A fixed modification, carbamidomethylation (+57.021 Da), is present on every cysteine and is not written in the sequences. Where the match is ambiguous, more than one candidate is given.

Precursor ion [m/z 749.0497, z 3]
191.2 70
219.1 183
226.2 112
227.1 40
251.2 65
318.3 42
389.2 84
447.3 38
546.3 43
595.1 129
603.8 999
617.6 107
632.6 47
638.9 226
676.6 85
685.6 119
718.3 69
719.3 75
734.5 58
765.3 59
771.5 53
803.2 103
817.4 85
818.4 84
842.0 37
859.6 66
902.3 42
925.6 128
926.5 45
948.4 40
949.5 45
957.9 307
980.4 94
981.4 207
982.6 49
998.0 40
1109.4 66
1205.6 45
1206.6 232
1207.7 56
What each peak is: 318.3: y(3) +NGK, 765.3: y(7), 902.3: y(8) +H, 734.5: y(13)(2+), 803.2: y(14)(2+) +H, 859.6: y(15)(2+) +L, 957.9: y(17)(2+) +PV, 638.9: y(17)(3+), 676.6: y(18)(3+) +L, 219.1: b(2) +FA, 817.4: b(8)-H2O, 191.2: a(2)
Plausible peptides:
1) FALPVLHGFITM[Oxidation]HSCSINGK (90%)
Calculated monoisotopic mass: 2244.1184 Da
Intensity explained: 30%
Cleavages seen: 8 of 19
Measured neutral mass: 2244.127 Da
Residues the ladder does not order: F1-A2, P4-V5, G8-M12, S14-I17, N18-K20

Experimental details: Species in the dataset: Homo sapiens and Human coronavirus OC43. Conditions of this sample: strain: HEK293; material: cells. The proteins were cleaved with trypsin. Fragment spectra were generated by HCD and measured on Orbitrap Fusion Lumos. Fragment tolerance: 0.5 m/z.